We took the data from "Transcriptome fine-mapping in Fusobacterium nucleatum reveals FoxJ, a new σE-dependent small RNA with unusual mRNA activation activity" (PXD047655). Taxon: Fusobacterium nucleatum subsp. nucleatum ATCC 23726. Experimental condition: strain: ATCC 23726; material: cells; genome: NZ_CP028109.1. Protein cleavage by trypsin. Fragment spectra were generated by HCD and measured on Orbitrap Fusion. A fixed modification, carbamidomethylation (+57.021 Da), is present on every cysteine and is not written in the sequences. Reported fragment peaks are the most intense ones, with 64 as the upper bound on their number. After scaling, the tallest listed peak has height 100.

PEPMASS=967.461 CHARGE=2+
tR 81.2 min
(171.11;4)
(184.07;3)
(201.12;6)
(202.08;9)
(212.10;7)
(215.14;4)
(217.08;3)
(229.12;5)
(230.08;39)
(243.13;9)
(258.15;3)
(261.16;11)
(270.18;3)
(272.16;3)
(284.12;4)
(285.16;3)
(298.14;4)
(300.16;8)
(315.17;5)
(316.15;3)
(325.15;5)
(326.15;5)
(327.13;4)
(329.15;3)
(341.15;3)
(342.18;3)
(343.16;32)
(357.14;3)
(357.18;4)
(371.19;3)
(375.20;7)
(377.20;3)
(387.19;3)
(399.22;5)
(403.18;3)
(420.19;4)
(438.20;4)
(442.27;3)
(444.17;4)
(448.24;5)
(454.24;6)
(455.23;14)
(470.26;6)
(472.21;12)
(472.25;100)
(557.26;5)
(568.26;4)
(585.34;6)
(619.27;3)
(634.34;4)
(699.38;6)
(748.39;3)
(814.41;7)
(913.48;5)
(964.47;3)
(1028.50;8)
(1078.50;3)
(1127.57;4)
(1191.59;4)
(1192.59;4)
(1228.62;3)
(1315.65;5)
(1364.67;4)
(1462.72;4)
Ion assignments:
| m/z | ion |
|---|---|
| 261.16 | y2 +NK |
| 375.20 | y3 +N |
| 472.25 | y4 +P |
| 585.34 | y5 +I |
| 699.38 | y6 +N |
| 814.41 | y7 +D |
| 913.48 | y8 +V |
| 1028.50 | y9 +D |
| 1127.57 | y10 +V |
| 1228.62 | y11 +T |
| 1315.65 | y12 +S |
| 1462.72 | y13 +F |
| 230.08 | b2 +ND |
| 343.16 | b3 +I |
| 472.21 | b4 +E |
| 619.27 | b5 +F |
| 454.24 | y4-H2O |
| 455.23 | y4-NH3 |
| 325.15 | b3-H2O |
| 202.08 | a2 |
| 315.17 | a3 |
| 201.12 | internal-TV |
| 212.10 | internal-PN |
| 215.14 | internal-IE-CO |
| 229.12 | internal-DI |
| 243.13 | internal-IE |
| 298.14 | internal-TVD-H2O |
| 316.15 | internal-TVD |
| 326.15 | internal-PNN |
| 329.15 | internal-VDN |
| 403.18 | internal-STVD |
| 444.17 | internal-DVDN |
Putative peptide: NDIEFSTVDVDNIPNNK 0.99
Mods: none
Theoretical neutral mass: 1932.9065 Da
Bond coverage: 14 of 16
Species: Fusobacterium nucleatum
Order not shown by the fragments: N1-D2, N16-K17
Likely co-fragmented peptide: ADIVAVTAIDSQNSVATEK/2 at m/z 966.50, with b3 300.16, y3 377.20, b4 399.22, y4 448.24, b5 470.26, y6 634.34, y7 748.39, y10 1078.50, y11 1191.59